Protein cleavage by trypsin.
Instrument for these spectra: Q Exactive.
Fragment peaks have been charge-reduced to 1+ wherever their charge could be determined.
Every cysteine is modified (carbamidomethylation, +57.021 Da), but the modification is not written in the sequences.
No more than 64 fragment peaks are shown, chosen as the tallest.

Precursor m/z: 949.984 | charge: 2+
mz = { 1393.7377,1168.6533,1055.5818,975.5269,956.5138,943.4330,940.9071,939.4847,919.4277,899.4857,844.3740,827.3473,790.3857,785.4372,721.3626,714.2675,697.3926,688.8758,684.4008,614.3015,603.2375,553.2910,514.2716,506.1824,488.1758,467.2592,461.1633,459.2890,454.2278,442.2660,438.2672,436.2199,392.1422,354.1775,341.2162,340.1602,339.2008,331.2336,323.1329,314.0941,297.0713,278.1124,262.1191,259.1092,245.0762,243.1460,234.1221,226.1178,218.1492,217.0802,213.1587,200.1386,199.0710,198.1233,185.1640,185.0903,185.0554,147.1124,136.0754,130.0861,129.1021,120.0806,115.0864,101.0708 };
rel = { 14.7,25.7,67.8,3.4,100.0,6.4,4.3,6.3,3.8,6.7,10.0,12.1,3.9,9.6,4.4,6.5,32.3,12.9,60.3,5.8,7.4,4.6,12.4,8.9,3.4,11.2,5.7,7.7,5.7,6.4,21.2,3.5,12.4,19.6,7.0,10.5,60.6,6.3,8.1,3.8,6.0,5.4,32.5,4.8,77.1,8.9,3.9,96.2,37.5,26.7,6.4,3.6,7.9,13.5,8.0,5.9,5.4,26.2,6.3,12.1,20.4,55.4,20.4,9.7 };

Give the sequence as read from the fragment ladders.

Taking the precursor at m/z 949.984 with its charge of 2+, we get a neutral mass of 1897.953 Da.

y series, C-terminal end first, starting from the mass of water plus a proton (19.018):
y1 147.1124: +128.0946 = K
y2 218.1492: +71.0368 = A
y3 331.2336: +113.0844 = L/I
y4 459.2890: +128.0554 = Q
y6 684.4008: +225.1118 = a gap consistent with P + Q
y7 785.4372: +101.0364 = T
y8 899.4857: +114.0485 = N
y9 956.5138: +57.0281 = G
y10 1055.5818: +99.0680 = V
y11 1168.6533: +113.0715 = L/I
Step from the final y ion to the whole peptide (MH+): 730.31 = an unassigned stretch

Take a proton (1.007) as the start and read the b series from the N-terminus:
b2 245.0762: +244.0689 = a gap consistent with D + E, or M(+15.99) + P
b3 392.1422: +147.0660 = F
b4 506.1824: +114.0402 = N
b5 603.2375: +97.0551 = P
b7 844.3740: +241.1365 = a gap consistent with L/I + Q
b8 943.4330: +99.0590 = V

From b 603.2375, y 1168.6533 and the neutral mass: 128.08 = Q

What the steps support is <gap 244.0689>FNPQLVGNT<gap 225.1118>QLAK; they leave the rest open. Read L as L or I.

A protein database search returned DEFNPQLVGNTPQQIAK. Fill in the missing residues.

244.0689 = DE (calculated 244.070)
225.1118 = PQ (calculated 225.111)
Peptide mass: 1897.953 Da (calculated).

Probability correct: 0.99
Ions assigned: imm Q = 101.0708; imm F = 120.0806; y1-H2O = 129.1021; y1-NH3 = 130.0861; y1 = 147.1124; LV-CO internal = 185.1640; PQ-CO internal = 198.1233; y2-H2O = 200.1386; LV internal = 213.1587; a2 = 217.0802; y2 = 218.1492; PQ internal = 226.1178; FN-CO internal = 234.1221; b2 = 245.0762; FN internal = 262.1191; y3 = 331.2336; PQL internal = 339.2008; NPQ internal = 340.1602; QLV internal = 341.2162; PQQ internal = 354.1775; b3 = 392.1422; PQLV internal = 438.2672; y4-NH3 = 442.2660; y4 = 459.2890; PQQI internal = 467.2592; b4-H2O = 488.1758; b4 = 506.1824; b5 = 603.2375; y6 = 684.4008; y13-NH3²⁺ = 688.8758; y13²⁺ = 697.3926; b6-NH3 = 714.2675; y7 = 785.4372; b7-NH3 = 827.3473; b7 = 844.3740; y8 = 899.4857; y9-NH3 = 939.4847; b8 = 943.4330; y9 = 956.5138; y10 = 1055.5818; y11 = 1168.6533